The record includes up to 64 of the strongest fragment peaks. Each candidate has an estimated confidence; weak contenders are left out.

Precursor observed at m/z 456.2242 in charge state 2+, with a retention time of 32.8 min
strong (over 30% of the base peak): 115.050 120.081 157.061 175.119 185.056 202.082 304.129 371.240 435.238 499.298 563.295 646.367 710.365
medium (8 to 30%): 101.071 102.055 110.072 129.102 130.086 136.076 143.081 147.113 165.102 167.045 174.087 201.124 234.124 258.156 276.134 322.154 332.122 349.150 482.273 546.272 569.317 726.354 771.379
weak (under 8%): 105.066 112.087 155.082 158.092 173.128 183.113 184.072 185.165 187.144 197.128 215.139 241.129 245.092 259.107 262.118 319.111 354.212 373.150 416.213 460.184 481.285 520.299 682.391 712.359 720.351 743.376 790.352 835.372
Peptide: SNFQLM[+15.9949]R
Confidence: 99%
Mods: oxidation on M6 | Elemental formula: C38H62N12O12S | Calculated monoisotopic mass: 910.4331 Da | Error: +0.8 ppm | Bonds covered: 5 of 6 | Taxon: Drosophila melanogaster | Observed mass: 910.434 Da | Stretches of unproven order: S1-N2
Peak labels: b2 (202.08) | y5-CH4SO (646.37) | imm. F (120.08) | y3-CH4SO (371.24) | y4-CH4SO (499.30) | y3 (435.24) | y1 (175.12) | y4 (563.30) | b2-NH3 (185.06) | y5 (710.37) | b3 (349.15) | y2 (322.15) | int FQ (276.13) | y4-NH3 (546.27) | y2-CH4SO (258.16) | b3-NH3 (332.12) | a2 (174.09) | int NF-CO (234.12) | imm. Q (101.07) | int NF (262.12) | y1-NH3 (158.09) | imm. R-NH3 (112.09) | b2-H2O (184.07) | b4-NH3 (460.18)

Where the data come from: Organism of origin: Drosophila melanogaster. The proteins underwent trypsin digestion. Spectra were recorded on Q Exactive using HCD fragmentation.